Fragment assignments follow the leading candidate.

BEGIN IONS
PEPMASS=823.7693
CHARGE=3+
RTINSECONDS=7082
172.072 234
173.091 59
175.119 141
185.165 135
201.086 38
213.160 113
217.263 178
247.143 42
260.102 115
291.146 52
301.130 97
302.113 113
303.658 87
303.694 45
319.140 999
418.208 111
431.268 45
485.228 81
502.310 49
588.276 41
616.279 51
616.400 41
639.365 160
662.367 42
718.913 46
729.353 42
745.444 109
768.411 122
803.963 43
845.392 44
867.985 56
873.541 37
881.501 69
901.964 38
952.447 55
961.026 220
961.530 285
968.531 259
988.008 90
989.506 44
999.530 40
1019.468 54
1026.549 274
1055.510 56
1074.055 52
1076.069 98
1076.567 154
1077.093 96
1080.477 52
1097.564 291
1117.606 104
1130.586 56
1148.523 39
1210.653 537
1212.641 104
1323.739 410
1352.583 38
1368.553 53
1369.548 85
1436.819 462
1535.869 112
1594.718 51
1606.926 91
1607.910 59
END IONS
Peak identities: 172.072 is b2; 175.119 is y1; 185.165 is int VL-CO; 213.160 is int VL; 247.143 is int FV; 291.146 is a3; 301.130 is b3-H2O; 302.113 is b3-NH3; 319.140 is b3; 418.208 is b4; 431.268 is y3; 502.310 is y4; 639.365 is y5; 662.367 is y11^2; 718.913 is y12^2; 768.411 is y6; 803.963 is y14^2; 867.985 is y16^2; 881.501 is y7; 961.026 is y18^2; 961.530 is y18^2 M+1; 968.531 is y8; 1026.549 is y19^2; 1076.069 is y20^2; 1076.567 is y20^2 M+1; 1097.564 is y9; 1210.653 is y10; 1323.739 is y11; 1436.819 is y12; 1535.869 is y13; 1606.926 is y14
Assignment: NGFVMGEGAAVLILESLEHAQKR [near certain]
PTMs: none | Molecular formula: C108H177N31O33S | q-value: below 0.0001 | Taxon: Streptococcus mutans

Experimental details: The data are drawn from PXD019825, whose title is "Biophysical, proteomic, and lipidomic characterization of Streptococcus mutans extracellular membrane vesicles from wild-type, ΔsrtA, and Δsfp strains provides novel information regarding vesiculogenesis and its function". The sample analysed here came from Streptococcus mutans serotype C. Proteins were digested with trypsin. Acquisition instrument: Q Exactive HF.